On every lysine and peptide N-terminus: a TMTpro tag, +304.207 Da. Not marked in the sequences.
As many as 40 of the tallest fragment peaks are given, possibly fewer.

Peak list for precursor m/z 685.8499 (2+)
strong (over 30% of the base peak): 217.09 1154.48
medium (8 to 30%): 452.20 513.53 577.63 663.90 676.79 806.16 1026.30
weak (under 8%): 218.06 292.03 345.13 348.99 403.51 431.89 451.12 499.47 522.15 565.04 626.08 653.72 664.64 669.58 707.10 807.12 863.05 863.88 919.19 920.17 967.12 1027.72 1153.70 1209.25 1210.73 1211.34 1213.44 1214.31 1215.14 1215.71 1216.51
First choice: M[+15.9949]PSAVGYQPT
Chance of being right: 99%
PTMs: oxidation on M1
Monoisotopic mass: 1369.6872 Da
Backbone bonds with an ion: 6 of 9
Fragment matches:
mz,ion
217.09,y2
345.13,y3
452.20,b1
565.04,y5
663.90,y6
676.79,p-H2O++
707.10,b4
806.16,b5
807.12,b5 13C
863.05,b6
863.88,b6 13C
919.19,y9
920.17,y9 13C
1026.30,b7
1154.48,b8

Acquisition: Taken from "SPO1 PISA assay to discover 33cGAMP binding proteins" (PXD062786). Taxon: Bacillus phage SPO1. Conditions of this sample: material: phage-infected cell lysate; extract: soluble protein after heat treatment (PISA); multiplexed conditions: buffer control, 3′3′-cGAMP 200 µM, 3′3′-cGG 200 µM; heat gradient 48–58 °C. The protein sample was treated with trypsin for digestion. Data were collected with CID fragmentation on Orbitrap Eclipse. Fragment m/z values are accurate only to about 0.5.